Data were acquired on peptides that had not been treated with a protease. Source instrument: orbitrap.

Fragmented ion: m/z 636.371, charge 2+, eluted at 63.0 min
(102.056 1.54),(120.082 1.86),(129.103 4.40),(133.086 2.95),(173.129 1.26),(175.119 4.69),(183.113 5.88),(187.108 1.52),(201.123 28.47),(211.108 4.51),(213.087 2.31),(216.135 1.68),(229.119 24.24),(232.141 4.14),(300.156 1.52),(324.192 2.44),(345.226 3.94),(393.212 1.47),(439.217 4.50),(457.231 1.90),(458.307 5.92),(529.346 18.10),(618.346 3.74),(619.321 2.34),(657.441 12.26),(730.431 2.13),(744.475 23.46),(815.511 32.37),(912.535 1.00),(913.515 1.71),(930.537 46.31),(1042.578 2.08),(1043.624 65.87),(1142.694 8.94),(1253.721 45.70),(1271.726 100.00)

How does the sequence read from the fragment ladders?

The 2+ precursor ion, m/z 636.371, has neutral mass 1270.727 Da.

Series: y; read from: C-terminus; start: water plus a proton (19.018):
y1 175.119: +156.101 = R
y2 232.141: +57.022 = G
y3 345.226: +113.085 = L/I
y4 458.307: +113.081 = L/I
y5 529.346: +71.039 = A
y6 657.441: +128.095 = K
y7 744.475: +87.034 = S
y8 815.511: +71.036 = A
y9 930.537: +115.026 = D
y10 1043.624: +113.087 = L/I
y11 1142.694: +99.070 = V
Remainder from the last y ion to MH+: 129.04 = E

Here is the b series, read from the N-terminus and starting from a proton (1.007):
b2 229.119: +228.112 = a gap, perhaps D + L/I, or E + V, or M + P
b4 457.231: +228.112 = a gap, perhaps D + L/I, or E + V, or M + P

EVLDASKALLGR matches; calculated mass 1270.725 Da. The mass differences alone cannot distinguish L from I.

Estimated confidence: near certain
Assigned peaks:
m/z 175.119: y1
m/z 232.141: y2
m/z 345.226: y3
m/z 458.307: y4
m/z 529.346: y5
m/z 657.441: y6
m/z 744.475: y7
m/z 815.511: y8
m/z 930.537: y9
m/z 1043.624: y10
m/z 1142.694: y11
m/z 229.119: b2
m/z 457.231: b4
m/z 912.535: y9-H2O
m/z 913.515: y9-NH3
m/z 211.108: b2-H2O
m/z 324.192: b3-H2O
m/z 439.217: b4-H2O
m/z 102.056: a1
m/z 201.123: a2
m/z 1271.726: prec
m/z 216.135: int(SK)
m/z 300.156: int(LDA)